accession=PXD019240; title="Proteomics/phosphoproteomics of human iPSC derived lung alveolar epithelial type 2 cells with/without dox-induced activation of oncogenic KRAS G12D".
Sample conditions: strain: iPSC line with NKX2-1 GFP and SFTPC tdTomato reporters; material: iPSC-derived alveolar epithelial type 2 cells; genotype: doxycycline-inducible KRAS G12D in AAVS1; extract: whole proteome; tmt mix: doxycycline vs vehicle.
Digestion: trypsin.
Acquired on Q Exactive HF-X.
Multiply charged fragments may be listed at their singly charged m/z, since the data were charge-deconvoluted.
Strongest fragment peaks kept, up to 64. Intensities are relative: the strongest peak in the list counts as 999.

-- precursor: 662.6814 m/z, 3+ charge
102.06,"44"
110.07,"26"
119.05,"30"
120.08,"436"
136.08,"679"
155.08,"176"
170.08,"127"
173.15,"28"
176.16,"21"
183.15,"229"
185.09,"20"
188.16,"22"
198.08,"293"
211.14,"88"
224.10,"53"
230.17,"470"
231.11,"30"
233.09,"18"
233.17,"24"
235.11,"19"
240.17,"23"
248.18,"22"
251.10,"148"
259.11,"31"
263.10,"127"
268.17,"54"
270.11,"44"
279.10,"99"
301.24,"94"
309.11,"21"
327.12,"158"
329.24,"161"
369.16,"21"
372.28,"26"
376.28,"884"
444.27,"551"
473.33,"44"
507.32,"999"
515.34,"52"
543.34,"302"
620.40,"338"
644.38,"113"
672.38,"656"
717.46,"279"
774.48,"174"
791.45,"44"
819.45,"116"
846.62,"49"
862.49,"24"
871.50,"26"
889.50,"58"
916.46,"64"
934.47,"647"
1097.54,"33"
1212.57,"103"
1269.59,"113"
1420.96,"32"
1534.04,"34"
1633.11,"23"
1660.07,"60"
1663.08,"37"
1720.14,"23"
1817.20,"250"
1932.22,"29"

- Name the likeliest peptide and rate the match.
  [TMT6plex]-VDVEFDYDGPLMK[TMT6plex]
Confidence: 0.99

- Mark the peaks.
  102.06 → immonium E
120.08 → immonium F
136.08 → immonium Y
155.08 → internal GP
183.15 → internal PL-CO
211.14 → internal PL
230.17 → whole tag
235.11 → internal FD-CO
251.10 → internal DY-CO
263.10 → internal FD
268.17 → internal GPL
270.11 → internal DGP
279.10 → internal DY
301.24 → a1
329.24 → b1
376.28 → y1
444.27 → b2
507.32 → y2
515.34 → a3
543.34 → b3
620.40 → y3
644.38 → a4
672.38 → b4
717.46 → y4
774.48 → y5
791.45 → a5
819.45 → b5
871.50 → y6-H2O
889.50 → y6
916.46 → b6-H2O
934.47 → b6
1097.54 → b7
1212.57 → b8
1269.59 → b9

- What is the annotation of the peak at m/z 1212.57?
  The peak at m/z 1212.57 is assigned to b8, which represents the first 8 residues (VDVEFDYD), charge 1+.

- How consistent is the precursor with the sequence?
  The expected m/z is 662.6813, making the error +0.1 ppm.